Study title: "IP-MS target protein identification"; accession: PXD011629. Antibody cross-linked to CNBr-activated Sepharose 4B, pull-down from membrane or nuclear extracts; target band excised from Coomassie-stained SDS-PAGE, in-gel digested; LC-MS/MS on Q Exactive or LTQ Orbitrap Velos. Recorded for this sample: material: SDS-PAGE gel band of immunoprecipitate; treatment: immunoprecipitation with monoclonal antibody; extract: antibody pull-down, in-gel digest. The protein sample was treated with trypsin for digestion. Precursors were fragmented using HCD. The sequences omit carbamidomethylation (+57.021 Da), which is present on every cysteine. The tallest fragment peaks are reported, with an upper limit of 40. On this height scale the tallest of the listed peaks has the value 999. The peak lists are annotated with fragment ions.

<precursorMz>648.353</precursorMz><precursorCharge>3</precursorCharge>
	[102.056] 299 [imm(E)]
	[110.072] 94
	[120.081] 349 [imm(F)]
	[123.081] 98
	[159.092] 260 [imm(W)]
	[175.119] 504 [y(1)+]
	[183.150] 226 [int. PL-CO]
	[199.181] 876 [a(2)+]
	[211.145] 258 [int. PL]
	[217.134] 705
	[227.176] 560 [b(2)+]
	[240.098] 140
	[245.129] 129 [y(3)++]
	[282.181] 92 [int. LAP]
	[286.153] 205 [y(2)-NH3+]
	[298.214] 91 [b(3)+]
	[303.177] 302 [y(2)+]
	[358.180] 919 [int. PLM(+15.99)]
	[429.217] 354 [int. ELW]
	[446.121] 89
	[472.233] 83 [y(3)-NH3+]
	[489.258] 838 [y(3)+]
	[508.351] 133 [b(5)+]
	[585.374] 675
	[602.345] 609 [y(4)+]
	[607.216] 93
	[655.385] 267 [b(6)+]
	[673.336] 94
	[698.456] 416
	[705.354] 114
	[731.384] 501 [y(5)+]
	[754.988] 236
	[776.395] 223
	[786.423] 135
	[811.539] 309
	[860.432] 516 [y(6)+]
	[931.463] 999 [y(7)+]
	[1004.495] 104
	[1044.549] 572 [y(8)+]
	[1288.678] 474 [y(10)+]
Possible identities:
- LLAPLM(+15.99)PFLAEELWQR (confidence 99%)
Formula: C92H143N21O23S; Share of listed intensity explained: 75%; Precursor neutral mass: 1942.037 Da; Order not shown by the fragments: P4-L5, P7-F8